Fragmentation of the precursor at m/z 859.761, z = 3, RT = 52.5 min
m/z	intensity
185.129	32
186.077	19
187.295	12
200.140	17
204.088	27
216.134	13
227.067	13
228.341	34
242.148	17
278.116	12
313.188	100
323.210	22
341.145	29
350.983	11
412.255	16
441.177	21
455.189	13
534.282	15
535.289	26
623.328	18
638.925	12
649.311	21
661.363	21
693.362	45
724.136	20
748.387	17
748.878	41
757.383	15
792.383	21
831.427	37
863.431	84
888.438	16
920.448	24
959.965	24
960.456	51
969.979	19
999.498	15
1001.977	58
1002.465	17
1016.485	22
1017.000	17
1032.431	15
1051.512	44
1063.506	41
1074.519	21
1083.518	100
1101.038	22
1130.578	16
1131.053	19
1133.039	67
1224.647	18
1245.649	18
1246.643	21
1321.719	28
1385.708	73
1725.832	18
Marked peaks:
| m/z | ion |
|---|---|
| 185.13 | b2 |
| 242.15 | internal IQ |
| 313.19 | b3 |
| 323.21 | internal PPK |
| 341.15 | internal PDQ |
| 412.26 | b4 |
| 441.18 | internal YYN |
| 455.19 | internal NPDQ |
| 534.28 | y5 |
| 649.31 | y6 |
| 693.36 | y13^2 |
| 748.39 | y14-H2O^2 |
| 748.88 | b13-H2O^2 |
| 757.38 | y14^2 |
| 831.43 | y16-CH4SO^2 |
| 863.43 | y16^2 |
| 920.45 | y17^2 |
| 969.98 | y18-CH4SO^2 |
| 1001.98 | y18^2 |
| 1051.51 | y19-CH4SO^2 |
| 1063.51 | y10 |
| 1074.52 | y19-H2O^2 |
| 1083.52 | y19^2 |
| 1133.04 | y20^2 |
| 1385.71 | y13 |
| 1725.83 | y16 |
Proposed peptide: AIQVYYNPDQPPKPGM[+15.9949]IDSATQK, 0.98
Modified residues: oxidation on M16
Monoisotopic mass: 2576.2581 Da
Matched intensity: 63%
Bonds covered: 11 of 22
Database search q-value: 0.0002
From protein: Fibrinogen gamma chain (Fgg, Q8VCM7)
Organism: Mus musculus
Measured neutral mass: 2576.261 Da
Order not shown by the fragments: A1-I2, P8-D9, P11-K13, P14-I17, S19-K23

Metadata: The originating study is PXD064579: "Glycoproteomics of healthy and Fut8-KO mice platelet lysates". In terms of species, the sample is from Mus musculus. Sample details: material: platelet lysate; extract: HILIC glycopeptide enrichment of tryptic peptides. Protease for the digest: trypsin. The fragmentation method was HCD, and the measurements were made on Orbitrap Exploris 480.